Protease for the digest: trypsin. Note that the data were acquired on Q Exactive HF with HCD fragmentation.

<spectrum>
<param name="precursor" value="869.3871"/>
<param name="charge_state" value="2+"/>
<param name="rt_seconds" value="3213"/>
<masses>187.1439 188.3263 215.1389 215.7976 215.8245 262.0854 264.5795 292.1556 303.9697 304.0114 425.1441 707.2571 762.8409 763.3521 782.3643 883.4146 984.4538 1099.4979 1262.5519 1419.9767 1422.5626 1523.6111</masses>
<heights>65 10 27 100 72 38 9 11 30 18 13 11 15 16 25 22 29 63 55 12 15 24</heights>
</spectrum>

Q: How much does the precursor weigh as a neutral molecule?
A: The value is 1736.760 Da, the product of (m/z − 1.00728) and 2.

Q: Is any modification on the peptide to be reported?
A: Yes, it has carbamidomethylation on C4.

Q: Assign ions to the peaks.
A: y6 782.3643; y7 883.4146; y8 984.4538; y9 1099.4979; y10 1262.5519; y11 1422.5626; y12 1523.6111; b2 215.1389; a2 187.1439; int. TC[Carbamidomethyl] 262.0854; int. TC[Carbamidomethyl]Y 425.1441

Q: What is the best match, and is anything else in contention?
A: TITC[Carbamidomethyl]YDTTSDEYLR (99%)

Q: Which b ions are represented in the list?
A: b2.